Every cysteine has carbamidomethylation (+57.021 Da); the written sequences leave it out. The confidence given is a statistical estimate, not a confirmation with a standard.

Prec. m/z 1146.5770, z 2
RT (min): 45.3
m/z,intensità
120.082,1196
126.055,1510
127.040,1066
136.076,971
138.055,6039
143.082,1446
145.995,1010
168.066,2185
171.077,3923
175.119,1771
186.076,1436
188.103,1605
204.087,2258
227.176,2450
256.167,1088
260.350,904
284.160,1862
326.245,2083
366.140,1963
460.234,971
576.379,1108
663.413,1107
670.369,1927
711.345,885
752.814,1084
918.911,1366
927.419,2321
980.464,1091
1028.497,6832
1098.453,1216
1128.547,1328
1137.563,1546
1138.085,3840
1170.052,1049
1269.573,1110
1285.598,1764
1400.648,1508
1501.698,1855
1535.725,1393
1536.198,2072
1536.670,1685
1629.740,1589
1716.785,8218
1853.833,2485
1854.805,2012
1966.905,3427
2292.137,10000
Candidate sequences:
1. LLVLHSQTDQEPTCPLGMPR | 99%
Modifications: only the fixed ones; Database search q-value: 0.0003; Protein match: Collagen alpha-4(IV) chain (COL4A4, P53420); Protein positions: 1467-1486; Taxon: Homo sapiens; Termini: one end was not made by the enzyme
Matched peaks:
2292.137: precursor+
1716.785: y15+
1028.497: y9+
1138.085: precursor-NH3++
1966.905: y17+
1853.833: y16+
227.176: b2+
927.419: y16++
326.245: b3+
670.369: y6+
1501.698: y13+
175.119: y1+
1285.598: y11+
1629.740: y14+
1137.563: precursor-H2O++
1400.648: y12+
918.911: y16-NH3++
576.379: b5+
663.413: b6+
460.234: y4+

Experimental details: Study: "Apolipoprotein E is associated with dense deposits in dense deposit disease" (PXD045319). Sample source (organism): Homo sapiens. Recorded for this sample: material: laser-microdissected glomeruli (FFPE kidney biopsy). Digestion enzyme: trypsin.